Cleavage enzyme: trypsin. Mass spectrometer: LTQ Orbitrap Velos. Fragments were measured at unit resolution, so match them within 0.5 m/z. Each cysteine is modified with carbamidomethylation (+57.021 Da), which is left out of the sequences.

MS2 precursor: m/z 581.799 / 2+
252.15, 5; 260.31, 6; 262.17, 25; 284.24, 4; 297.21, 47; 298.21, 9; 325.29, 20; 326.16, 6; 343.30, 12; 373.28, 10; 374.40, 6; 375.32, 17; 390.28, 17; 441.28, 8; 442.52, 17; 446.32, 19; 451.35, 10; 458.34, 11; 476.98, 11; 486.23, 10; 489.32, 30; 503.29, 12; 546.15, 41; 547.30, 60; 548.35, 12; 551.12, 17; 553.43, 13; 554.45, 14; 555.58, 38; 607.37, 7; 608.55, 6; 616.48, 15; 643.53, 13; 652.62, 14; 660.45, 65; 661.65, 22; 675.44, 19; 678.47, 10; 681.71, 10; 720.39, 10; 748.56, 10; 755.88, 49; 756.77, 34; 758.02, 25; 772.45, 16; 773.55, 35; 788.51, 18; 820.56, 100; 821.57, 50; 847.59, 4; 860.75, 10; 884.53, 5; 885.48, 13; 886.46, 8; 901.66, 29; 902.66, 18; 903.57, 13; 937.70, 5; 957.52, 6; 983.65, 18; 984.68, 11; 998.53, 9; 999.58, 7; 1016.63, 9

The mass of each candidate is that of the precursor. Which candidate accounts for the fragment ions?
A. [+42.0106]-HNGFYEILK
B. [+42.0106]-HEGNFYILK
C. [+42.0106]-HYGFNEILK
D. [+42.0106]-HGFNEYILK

Result: C, [+42.0106]-HYGFNEILK.

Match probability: 90%
Assigned peaks: 260.31 (y2) | 373.28 (y3) | 252.15 (y4(2+)) | 616.48 (y5) | 820.56 (y7) | 983.65 (y8) | 343.30 (b2) | 547.30 (b4) | 1016.63 (b8) | 325.29 (b2-H2O) | 772.45 (b6-H2O) | 885.48 (b7-H2O) | 998.53 (b8-H2O) | 548.35 (b4 iso1) | 821.57 (y7 iso1) | 984.68 (y8 iso1)